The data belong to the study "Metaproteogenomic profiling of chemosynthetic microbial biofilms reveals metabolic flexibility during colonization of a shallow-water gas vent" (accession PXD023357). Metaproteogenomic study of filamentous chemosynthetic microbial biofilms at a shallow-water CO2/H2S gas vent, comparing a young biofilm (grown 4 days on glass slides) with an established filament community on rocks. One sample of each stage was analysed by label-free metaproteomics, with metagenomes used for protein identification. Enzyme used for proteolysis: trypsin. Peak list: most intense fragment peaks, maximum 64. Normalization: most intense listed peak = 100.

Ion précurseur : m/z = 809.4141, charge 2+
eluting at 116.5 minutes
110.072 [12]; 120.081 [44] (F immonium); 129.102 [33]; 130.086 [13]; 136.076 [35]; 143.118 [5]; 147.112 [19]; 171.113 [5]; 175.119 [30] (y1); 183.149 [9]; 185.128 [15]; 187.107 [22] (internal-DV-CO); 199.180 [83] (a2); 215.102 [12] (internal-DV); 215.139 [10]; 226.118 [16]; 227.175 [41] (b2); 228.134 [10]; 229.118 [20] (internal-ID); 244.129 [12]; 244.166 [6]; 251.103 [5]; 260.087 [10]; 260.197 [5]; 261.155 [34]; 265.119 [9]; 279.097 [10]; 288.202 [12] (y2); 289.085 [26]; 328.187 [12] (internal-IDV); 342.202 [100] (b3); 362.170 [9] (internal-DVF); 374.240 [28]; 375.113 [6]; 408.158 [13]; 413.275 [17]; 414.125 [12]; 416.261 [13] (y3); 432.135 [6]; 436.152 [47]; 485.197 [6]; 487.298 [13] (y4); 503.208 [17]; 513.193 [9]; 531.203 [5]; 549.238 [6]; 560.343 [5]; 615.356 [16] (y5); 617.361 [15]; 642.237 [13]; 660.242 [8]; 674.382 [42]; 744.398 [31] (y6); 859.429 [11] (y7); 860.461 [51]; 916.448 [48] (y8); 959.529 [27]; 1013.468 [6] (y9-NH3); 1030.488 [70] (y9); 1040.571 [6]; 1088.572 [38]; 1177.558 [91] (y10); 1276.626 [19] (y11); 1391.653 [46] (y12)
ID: IIDVFNGDEQAQIR - near certain
PTMs: none; Calculated mass: 1616.8158 Da; Bonds covered: 12 of 13; Order not shown by the fragments: none